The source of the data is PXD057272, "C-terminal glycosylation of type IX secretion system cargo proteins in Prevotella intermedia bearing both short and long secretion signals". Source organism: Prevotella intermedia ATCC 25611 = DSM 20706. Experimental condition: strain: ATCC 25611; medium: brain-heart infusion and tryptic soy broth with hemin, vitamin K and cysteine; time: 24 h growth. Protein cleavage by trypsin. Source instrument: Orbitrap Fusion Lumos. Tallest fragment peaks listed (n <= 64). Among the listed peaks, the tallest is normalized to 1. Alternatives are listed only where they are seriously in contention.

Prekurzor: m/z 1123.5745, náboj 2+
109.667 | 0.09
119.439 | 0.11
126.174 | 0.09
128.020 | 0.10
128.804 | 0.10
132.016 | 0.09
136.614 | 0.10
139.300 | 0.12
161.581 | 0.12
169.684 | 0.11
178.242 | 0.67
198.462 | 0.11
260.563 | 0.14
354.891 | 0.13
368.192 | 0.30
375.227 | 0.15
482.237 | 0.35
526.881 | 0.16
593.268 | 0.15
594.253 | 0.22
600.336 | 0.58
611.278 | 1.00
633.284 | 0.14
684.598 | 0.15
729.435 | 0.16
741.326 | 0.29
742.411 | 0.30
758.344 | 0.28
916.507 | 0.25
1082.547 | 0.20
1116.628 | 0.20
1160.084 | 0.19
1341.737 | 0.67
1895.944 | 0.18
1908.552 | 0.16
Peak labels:
| m/z | ion |
|---|---|
| 375.227 | y3 |
| 600.336 | y5 |
| 916.507 | y8 |
| 1116.628 | y10 |
| 1341.737 | y13 |
| 368.192 | b4 |
| 482.237 | b5 |
| 611.278 | b6 |
| 758.344 | b7 |
| 593.268 | b6-H2O |
| 594.253 | b6-NH3 |
| 741.326 | b7-NH3 |
Putative peptide: (+26.02)-IGNGNEFFPGASISTKPQDLK (tentative)